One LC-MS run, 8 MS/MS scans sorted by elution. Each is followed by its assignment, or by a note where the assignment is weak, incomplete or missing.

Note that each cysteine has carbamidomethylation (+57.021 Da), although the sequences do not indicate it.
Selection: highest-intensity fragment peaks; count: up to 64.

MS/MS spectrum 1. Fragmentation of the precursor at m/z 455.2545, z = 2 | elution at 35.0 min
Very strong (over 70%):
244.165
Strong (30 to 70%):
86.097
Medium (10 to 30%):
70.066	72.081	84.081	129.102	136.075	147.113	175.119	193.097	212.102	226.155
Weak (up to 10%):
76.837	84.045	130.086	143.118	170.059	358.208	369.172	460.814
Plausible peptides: no peptide assigned

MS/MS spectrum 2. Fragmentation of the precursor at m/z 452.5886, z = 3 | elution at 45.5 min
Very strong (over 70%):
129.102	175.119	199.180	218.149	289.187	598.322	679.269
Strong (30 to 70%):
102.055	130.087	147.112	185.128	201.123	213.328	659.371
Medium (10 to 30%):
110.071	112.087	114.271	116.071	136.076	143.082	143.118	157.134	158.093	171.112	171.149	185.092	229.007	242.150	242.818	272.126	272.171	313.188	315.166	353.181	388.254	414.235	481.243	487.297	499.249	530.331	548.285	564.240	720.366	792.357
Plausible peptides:
- KADPSVVEAAVAAK (confidence 0.99)
Modified residues: none
Ion assignments: 129.102 -> y1-H2O, 289.187 -> y3, 598.322 -> b6, 218.149 -> y2, 102.055 -> immonium E, 130.087 -> y1-NH3, 147.112 -> y1, 659.371 -> y7, 201.123 -> y2-NH3, 242.150 -> int(AAV), 272.126 -> int(EAA), 315.166 -> b3, 530.331 -> y6, 499.249 -> b5, 388.254 -> y4, 481.243 -> b5-H2O, 313.188 -> int(AAVA)

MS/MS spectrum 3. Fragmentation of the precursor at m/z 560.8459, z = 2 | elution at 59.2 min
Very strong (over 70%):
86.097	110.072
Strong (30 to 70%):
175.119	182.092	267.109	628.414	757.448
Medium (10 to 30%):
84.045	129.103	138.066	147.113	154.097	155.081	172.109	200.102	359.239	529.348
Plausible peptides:
- LLHEVIAAVR (confidence 0.90)
Modified residues: none
Ion assignments: 110.072 -> immonium H, 86.097 -> immonium L/I, 757.448 -> y7, 628.414 -> y6, 175.119 -> y1, 267.109 -> int(HE), 529.348 -> y5, 84.045 -> immonium E-H2O

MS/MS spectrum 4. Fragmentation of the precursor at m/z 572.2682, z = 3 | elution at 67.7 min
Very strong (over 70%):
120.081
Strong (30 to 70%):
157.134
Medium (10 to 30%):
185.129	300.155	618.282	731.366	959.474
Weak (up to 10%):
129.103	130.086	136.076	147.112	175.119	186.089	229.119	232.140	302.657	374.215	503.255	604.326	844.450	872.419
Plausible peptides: not identified

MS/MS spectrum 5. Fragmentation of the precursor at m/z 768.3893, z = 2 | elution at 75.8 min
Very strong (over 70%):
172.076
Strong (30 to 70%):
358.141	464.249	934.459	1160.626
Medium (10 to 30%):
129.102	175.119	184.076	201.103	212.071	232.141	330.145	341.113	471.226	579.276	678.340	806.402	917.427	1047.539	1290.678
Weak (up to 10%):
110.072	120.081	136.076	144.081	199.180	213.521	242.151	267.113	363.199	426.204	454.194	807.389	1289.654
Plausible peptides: unassigned

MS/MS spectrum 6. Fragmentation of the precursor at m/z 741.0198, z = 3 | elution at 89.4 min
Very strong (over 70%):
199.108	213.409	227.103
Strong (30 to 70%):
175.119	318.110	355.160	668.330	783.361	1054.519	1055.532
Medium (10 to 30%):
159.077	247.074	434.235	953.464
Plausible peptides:
- ADMDALPVPEQTGLDYASTAR (confidence 0.90)
Modified residues: none
Ion assignments: 227.103 -> int(PE), 199.108 -> int(PE-CO), 355.160 -> int(PEQ), 668.330 -> y6, 318.110 -> b3, 175.119 -> y1, 1054.519 -> y10, 783.361 -> y7, 953.464 -> y9, 247.074 -> int(DM), 434.235 -> y4, 159.077 -> a2

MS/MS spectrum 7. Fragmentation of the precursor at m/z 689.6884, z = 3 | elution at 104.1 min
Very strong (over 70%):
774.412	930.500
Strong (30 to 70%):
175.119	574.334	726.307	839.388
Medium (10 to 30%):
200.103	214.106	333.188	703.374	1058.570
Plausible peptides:
- NPEADAQLVAQGVAEQLSAR (confidence 0.90)
Modified residues: none
Protein: Small ribosomal subunit protein uS3 (rpsC, A0A2T7WQT6)
Ion assignments: 930.500 -> y9, 774.412 -> y7, 726.307 -> b7, 175.119 -> y1, 839.388 -> b8, 574.334 -> y5, 1058.570 -> y10, 200.103 -> int(AQ), 703.374 -> y6, 333.188 -> y3

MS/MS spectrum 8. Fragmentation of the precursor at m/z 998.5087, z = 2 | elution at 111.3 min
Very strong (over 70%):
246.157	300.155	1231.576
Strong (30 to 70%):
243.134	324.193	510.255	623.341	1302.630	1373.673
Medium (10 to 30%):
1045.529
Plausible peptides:
- (pyro)-QVLEGIAAGEGSAQEVIDAR (confidence 0.90)
Modified residues: cyclisation to pyroglutamate on the N-terminus
Ion assignments: 246.157 -> y2, 300.155 -> int(LEG), 1373.673 -> y14, 1302.630 -> y13, 324.193 -> b3, 623.341 -> b6, 510.255 -> b5, 243.134 -> int(LE), 1045.529 -> y10

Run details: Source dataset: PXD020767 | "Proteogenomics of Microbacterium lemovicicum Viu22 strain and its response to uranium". The material is from Microbacterium sp. LEw-1055. Sample details: strain: Viu22. Digestion enzyme: trypsin. Data were collected on Q Exactive HF.